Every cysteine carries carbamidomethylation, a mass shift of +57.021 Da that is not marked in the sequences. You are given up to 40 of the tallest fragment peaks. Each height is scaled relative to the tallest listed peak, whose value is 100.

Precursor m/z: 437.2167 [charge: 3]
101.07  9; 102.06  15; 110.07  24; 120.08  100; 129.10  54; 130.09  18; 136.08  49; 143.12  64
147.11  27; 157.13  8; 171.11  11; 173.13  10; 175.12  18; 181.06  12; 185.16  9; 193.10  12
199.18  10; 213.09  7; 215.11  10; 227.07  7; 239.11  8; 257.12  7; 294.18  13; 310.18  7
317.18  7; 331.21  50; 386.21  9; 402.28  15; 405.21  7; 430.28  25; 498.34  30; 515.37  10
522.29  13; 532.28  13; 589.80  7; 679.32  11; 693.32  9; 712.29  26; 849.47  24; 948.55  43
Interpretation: GIQNAFTMHYK
ID confidence: 90%
Not ruled out: n/a
Modified residues: none
Precursor error: -0.2 ppm
Explained intensity: 46%
Bonds covered: 4 of 10
Source protein: Large ribosomal subunit protein uL4m (YML6, A0A1D8PQQ9)
Location: 156-166
Organism: Candida albicans
Neutral mass: 1308.628 Da
Residues whose order the peaks leave open: G1-I2, Q3-F6, T7-H9
Peaks accounted for:
m/z 147.11: y1
m/z 310.18: y2
m/z 679.32: y5
m/z 171.11: b2
m/z 129.10: y1-H2O
m/z 130.09: y1-NH3
m/z 143.12: a2
m/z 101.07: immonium Q
m/z 110.07: immonium H
m/z 120.08: immonium F
m/z 136.08: immonium Y

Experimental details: Sample organism: Candida albicans. The study develops mass spectrometry and bioinformatics pipelines to detect low-level amino acid misincorporation across the Candida albicans proteome. It compares a wild-type strain with an engineered strain that misincorporates leucine at high levels at CUG codons. Each lysate was split into 8 gel fractions, and the fractions were reinjected using exclusion lists. The sample was digested using trypsin. Analysis was carried out on Q Exactive.